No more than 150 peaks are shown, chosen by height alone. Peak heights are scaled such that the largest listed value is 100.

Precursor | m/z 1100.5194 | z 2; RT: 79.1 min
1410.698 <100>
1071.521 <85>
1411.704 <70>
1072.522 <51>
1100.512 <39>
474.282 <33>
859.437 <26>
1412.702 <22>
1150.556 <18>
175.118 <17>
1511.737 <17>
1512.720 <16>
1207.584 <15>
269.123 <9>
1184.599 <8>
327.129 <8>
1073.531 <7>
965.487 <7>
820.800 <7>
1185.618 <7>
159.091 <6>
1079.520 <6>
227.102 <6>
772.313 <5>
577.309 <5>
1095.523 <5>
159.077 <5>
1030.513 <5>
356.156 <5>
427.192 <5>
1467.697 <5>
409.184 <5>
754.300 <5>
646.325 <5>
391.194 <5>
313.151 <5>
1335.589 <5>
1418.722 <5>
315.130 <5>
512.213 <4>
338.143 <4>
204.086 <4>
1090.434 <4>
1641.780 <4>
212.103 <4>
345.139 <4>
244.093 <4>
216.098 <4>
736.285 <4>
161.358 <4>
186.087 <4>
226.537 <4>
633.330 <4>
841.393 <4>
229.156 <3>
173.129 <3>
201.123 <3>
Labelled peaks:
mz,ion
1410.698,y_12
1071.521,y_9
1411.704,y_12 13C
1072.522,y_9 13C
474.282,y_3
859.437,y_7
1412.702,y_12 13C2
175.118,y_1
1511.737,y_13
269.123,b_4-H2O
1184.599,y_10
327.129,internal PDN
1073.531,y_9 13C2
159.091,imm. W
227.102,internal PE
772.313,b_9-NH3
159.077,b_2
356.156,b_5-H2O
427.192,b_6-H2O
646.325,y_5
315.130,internal ANE
212.103,b_3-H2O
345.139,internal NET
244.093,internal NE
216.098,internal AGS
186.087,internal AN
Top candidate: SAAGSANETPEIPDNVGDWLR at M+1 (90%)
Molecular formula: C93H143N27O35; Calculated mass: 2198.0240 Da; Explained intensity: 71%; Protein: Mitochondrial import receptor subunit TOM6 homolog (TOMM6, Q96B49); Residues: 9-29; Observed mass: 2199.024 Da (M+1 peak)

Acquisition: The sample derives from Homo sapiens. Sample details: clinical group: rheumatoid arthritis; material: CD14+ monocytes; treatment: tocilizumab; time: 4 months; method: LC-MS/MS Q Exactive. Fragmentation by HCD.